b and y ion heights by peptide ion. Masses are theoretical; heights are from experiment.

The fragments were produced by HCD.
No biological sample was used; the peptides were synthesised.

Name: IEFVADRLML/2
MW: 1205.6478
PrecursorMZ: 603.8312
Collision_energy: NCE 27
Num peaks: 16
132.102 9 y(1)
243.134 62 b(2)
263.142 6 y(2)
390.202 24 b(3)
416.222 4 b(7) 2+
489.271 4 b(4)
532.328 6 y(4)
538.284 6 b(9) 2+
647.354 15 y(5)
718.392 65 y(6)
817.460 37 y(7)
831.436 5 b(7)
944.520 15 b(8)
964.528 100 y(8)
1075.560 11 b(9)
1093.571 20 y(9)

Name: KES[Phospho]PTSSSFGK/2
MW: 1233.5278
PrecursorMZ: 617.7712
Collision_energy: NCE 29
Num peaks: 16
147.113 14 y(1)
204.134 30 y(2)
258.145 30 b(2)
351.203 11 y(3)
425.143 16 b(3)
438.235 8 y(4)
525.267 9 y(5)
612.299 13 y(6)
713.346 5 y(7)
797.308 3 b(7)
810.399 100 y(8)
884.340 5 b(8)
977.398 13 y(9)
1031.408 6 b(9)
1088.430 16 b(10)
1106.440 11 y(10)

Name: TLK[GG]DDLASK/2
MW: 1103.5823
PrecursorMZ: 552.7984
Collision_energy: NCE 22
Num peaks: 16
147.113 6 y(1)
215.139 37 b(2)
234.145 15 y(2)
305.182 9 y(3)
418.266 8 y(4)
445.733 61 y(7) 2+
457.277 30 b(3)
502.275 22 y(8) 2+
533.293 8 y(5)
572.304 4 b(4)
648.320 41 y(6)
687.331 5 b(5)
800.415 7 b(6)
871.452 9 b(7)
890.458 100 y(7)
958.484 6 b(8)

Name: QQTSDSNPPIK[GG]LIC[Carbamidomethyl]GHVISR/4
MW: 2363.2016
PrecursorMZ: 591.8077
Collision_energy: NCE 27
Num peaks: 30
175.119 2 y(1)
257.124 3 b(2)
262.151 2 y(2)
334.696 1 y(6) 2+
358.172 1 b(3)
375.235 4 y(3)
414.711 3 y(7) 2+
432.912 2 y(10) 3+
471.253 4 y(8) 2+
474.303 3 y(4)
502.957 5 y(12) 3+
527.795 6 y(9) 2+
535.308 100 y(13) 3+
602.333 5 y(15) 3+
640.676 9 y(16) 3+
648.864 8 y(10) 2+
668.384 3 y(6)
669.686 13 y(17) 3+
703.369 20 y(18) 3+
705.406 4 y(11) 2+
753.932 37 y(12) 2+
761.306 6 b(7)
802.459 50 y(13) 2+
828.414 4 y(7)
859.480 3 y(14) 2+
902.996 3 y(15) 2+
941.499 2 y(8)
955.412 4 b(9)
1054.583 2 y(9)
1068.496 2 b(10)

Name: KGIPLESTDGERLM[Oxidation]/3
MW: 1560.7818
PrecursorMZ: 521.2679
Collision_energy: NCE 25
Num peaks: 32
166.053 27 y(1)
186.124 2 b(2)
279.137 12 y(2)
299.208 59 b(3)
311.155 12 y(5) 2+
319.697 21 b(6) 2+
363.213 8 b(7) 2+
368.668 17 y(6) 2+
396.261 23 b(4)
413.737 2 b(8) 2+
419.192 22 y(7) 2+
435.238 21 y(3)
462.708 20 y(8) 2+
471.251 4 b(9) 2+
499.761 2 b(10) 2+
509.345 57 b(5)
527.229 3 y(9) 2+
564.281 19 y(4)
583.772 1 y(10) 2+
621.302 99 y(5)
632.298 20 y(11) 2+
638.387 84 b(6)
642.333 18 b(12) 2+
698.875 17 b(13) 2+
725.419 31 b(7)
736.329 100 y(6)
826.467 10 b(8)
837.377 19 y(7)
924.409 19 y(8)
941.494 6 b(9)
998.515 2 b(10)
1053.452 2 y(9)

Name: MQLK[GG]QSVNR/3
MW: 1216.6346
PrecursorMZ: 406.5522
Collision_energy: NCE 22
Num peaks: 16
175.119 5 y(1)
238.135 5 y(4) 2+
260.106 48 b(2)
289.162 30 y(2)
302.164 8 y(5) 2+
308.168 25 b(4) 2+
372.197 11 b(5) 2+
373.190 21 b(3)
388.230 57 y(3)
415.713 8 b(6) 2+
423.233 22 y(6) 2+
475.262 100 y(4)
479.775 71 y(7) 2+
543.804 19 y(8) 2+
603.321 44 y(5)
615.328 10 b(4)

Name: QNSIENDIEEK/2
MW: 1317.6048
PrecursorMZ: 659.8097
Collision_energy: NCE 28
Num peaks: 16
147.113 19 y(1)
243.109 14 b(2)
276.155 21 y(2)
330.141 7 b(3)
405.198 19 y(3)
495.243 1 y(8) 2+
518.282 15 y(4)
595.780 1 y(10) 2+
633.309 14 y(5)
747.352 41 y(6)
801.337 2 b(7)
876.395 100 y(7)
989.479 24 y(8)
1076.511 42 y(9)
1172.507 2 b(10)
1190.554 10 y(10)

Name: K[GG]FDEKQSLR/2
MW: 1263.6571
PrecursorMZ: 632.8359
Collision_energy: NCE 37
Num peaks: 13
175.119 30 y(1)
288.203 6 y(2)
375.235 20 y(3)
390.214 6 b(2)
438.233 4 y(7) 2+
503.294 25 y(4)
505.241 9 b(3)
511.767 5 y(8) 2+
631.389 32 y(5)
634.283 3 b(4)
760.431 47 y(6)
875.458 100 y(7)
1022.527 64 y(8)

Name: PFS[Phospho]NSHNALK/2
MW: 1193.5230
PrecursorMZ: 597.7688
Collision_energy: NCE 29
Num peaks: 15
147.113 100 y(1)
245.128 50 b(2)
260.197 38 y(2)
331.234 26 y(3)
412.127 21 b(3)
432.655 56 b(7) 2+
445.277 28 y(4)
468.174 87 b(8) 2+
582.336 22 y(5)
669.368 29 y(6)
783.411 30 y(7)
864.304 11 b(7)
935.341 14 b(8)
950.409 94 y(8)
1048.425 23 b(9)

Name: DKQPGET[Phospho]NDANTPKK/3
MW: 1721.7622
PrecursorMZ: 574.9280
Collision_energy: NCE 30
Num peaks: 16
147.113 15 y(1)
244.129 60 b(2)
329.698 11 y(6) 2+
372.188 88 b(3)
372.261 47 y(3)
387.211 5 y(7) 2+
444.233 6 y(8) 2+
469.241 5 b(4)
473.308 18 y(4)
526.262 6 b(5)
587.351 43 y(5)
655.305 16 b(6)
658.388 40 y(6)
676.298 100 y(12) 2+
773.415 26 y(7)
887.458 14 y(8)

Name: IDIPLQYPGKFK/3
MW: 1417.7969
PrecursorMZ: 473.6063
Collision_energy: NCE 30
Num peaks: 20
147.113 4 y(1)
229.118 29 b(2)
288.679 7 y(5) 2+
294.181 7 y(2)
342.202 3 b(3)
422.276 2 y(3)
434.240 2 y(7) 2+
439.255 6 b(4)
479.298 4 y(4)
490.782 6 y(8) 2+
539.308 100 y(9) 2+
552.339 3 b(5)
576.350 46 y(5)
595.850 13 y(10) 2+
653.364 3 y(11) 2+
680.398 2 b(6)
739.414 20 y(6)
867.472 14 y(7)
980.556 8 y(8)
1077.609 8 y(9)

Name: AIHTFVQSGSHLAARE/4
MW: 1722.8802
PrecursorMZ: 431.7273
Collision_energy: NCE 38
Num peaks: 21
148.060 7 y(1)
185.128 4 b(2)
188.103 2 y(3) 2+
212.121 1 b(4) 2+
322.187 36 b(3)
348.693 38 y(6) 2+
375.199 20 y(3)
392.209 9 y(7) 2+
420.720 11 y(8) 2+
423.235 32 b(4)
446.236 100 y(4)
464.236 26 y(9) 2+
526.283 4 b(15) 3+
528.265 2 y(10) 2+
559.320 83 y(5)
570.303 16 b(5)
669.372 6 b(6)
696.379 16 y(6)
783.411 4 y(7)
840.432 6 y(8)
927.464 4 y(9)